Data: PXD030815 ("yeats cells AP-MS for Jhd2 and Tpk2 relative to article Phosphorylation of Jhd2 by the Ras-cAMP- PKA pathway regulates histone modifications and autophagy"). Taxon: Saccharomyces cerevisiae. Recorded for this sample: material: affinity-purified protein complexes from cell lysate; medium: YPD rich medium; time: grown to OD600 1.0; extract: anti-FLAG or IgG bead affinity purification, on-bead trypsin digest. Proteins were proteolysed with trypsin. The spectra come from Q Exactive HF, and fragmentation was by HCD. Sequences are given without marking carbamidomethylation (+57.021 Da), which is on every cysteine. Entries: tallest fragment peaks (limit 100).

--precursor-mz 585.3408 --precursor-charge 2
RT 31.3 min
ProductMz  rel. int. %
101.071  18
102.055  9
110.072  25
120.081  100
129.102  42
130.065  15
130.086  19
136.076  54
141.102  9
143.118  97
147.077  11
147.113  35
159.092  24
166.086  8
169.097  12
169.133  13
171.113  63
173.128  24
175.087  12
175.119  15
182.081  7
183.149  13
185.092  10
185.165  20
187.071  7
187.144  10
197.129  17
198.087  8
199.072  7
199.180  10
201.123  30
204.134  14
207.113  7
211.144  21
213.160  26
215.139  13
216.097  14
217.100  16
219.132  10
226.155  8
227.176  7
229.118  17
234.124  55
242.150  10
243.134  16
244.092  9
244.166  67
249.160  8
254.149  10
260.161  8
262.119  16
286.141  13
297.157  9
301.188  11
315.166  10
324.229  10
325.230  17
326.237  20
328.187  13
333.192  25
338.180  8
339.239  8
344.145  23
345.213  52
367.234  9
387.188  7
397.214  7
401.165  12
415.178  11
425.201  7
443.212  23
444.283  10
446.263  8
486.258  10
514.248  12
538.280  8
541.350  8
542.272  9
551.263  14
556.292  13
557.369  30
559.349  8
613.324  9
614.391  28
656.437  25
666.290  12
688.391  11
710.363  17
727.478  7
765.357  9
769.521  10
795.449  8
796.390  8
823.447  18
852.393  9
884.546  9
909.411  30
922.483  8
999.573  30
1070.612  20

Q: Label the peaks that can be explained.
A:
* 147.11 = y1
* 244.17 = y2
* 345.21 = y3
* 444.28 = y4
* 557.37 = y5
* 656.44 = y6
* 769.52 = y7
* 884.55 = y8
* 999.57 = y9
* 1070.61 = y10
* 171.11 = b2
* 286.14 = b3
* 401.17 = b4
* 514.25 = b5
* 613.32 = b6
* 129.10 = y1-H2O
* 130.09 = y1-NH3
* 226.16 = y2-H2O
* 328.19 = y3-NH3
* 143.12 = a2
* 486.26 = a5
* 344.15 = internal DDL
* 443.21 = internal DDLV

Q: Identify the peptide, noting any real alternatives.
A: VADDLVLVTPK - almost certain, 99%

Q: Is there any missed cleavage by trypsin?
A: The peptide contains none.

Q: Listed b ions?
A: b2, b3, b4, b5 and b6.

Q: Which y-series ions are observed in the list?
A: y1, y2, y3, y4, y5, y6, y7, y8, y9 and y10.